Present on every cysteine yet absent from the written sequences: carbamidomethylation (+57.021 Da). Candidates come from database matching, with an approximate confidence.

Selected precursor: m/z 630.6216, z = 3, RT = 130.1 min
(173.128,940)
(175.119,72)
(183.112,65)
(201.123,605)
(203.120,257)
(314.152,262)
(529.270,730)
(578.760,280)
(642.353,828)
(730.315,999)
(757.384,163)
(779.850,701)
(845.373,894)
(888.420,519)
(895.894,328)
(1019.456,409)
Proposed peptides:
* VTMVSTDHMMDLPQER (0.99)
Modified residues: none
Backbone bonds with an ion: 11 of 15
Species: Pseudomonas putida
Measured neutral mass: 1888.843 Da
Peak assignments: 173.13 (a2), 175.12 (y1), 183.11 (b2-H2O), 201.12 (b2), 314.15 (b3-H2O), 529.27 (y4), 578.76 (y9^2), 642.35 (y5), 730.32 (y12^2), 757.38 (y6), 779.85 (y13^2), 845.37 (y14^2), 888.42 (y7), 895.89 (y15^2), 1019.46 (y8)

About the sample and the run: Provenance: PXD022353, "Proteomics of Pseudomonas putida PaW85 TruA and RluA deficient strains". Sample source (organism): Pseudomonas putida KT2440. Sample details: strain: PaW85 (KT2440 isogenic); material: whole cells; genotype: rluA deletion; medium: M9 glucose + casamino acids; time: mid-log phase. Peptides were produced with trypsin as the protease. Analysis was carried out on LTQ Orbitrap XL.